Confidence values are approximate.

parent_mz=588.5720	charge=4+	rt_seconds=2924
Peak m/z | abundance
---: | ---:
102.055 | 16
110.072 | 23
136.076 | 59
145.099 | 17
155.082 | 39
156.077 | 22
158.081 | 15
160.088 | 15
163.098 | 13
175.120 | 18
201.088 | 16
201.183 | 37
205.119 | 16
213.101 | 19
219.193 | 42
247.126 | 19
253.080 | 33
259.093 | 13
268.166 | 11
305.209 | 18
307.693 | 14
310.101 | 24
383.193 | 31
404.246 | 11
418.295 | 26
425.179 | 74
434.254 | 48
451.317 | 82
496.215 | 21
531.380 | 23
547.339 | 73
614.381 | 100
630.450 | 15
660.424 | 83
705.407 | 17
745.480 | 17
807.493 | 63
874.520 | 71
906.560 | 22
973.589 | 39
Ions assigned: y1 +K(+304.21) 451.317, y2 +Y 614.381, y2²⁺ 307.693, b1 +(+304.21)-E 434.254, b2 +I 547.339, b3 +I 660.424, b4 +F 807.493, b5 +V 906.560, internal AE 201.088, Imm-E 102.055, Imm-Y 136.076
Likeliest peptide: (+304.21)-EIIFVAETDSNDVYK(+304.21) - 0.99
PTMs: an iTRAQ 8-plex tag on the N-terminus and an iTRAQ 8-plex tag on K15
Chemical formula: C92[13C]14H167N23[15N]2O34
Bond coverage: 7 of 14
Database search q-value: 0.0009
Organism: Penaeus vannamei
Order not shown by the fragments: A6-V13

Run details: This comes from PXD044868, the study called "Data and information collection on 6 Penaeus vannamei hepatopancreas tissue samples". The sample was obtained from Penaeus vannamei. Sample details: material: hepatopancreas; treatment: white spot syndrome virus infection; time: 12 h post infection. The protease here was trypsin. Instrument | Q Exactive HF.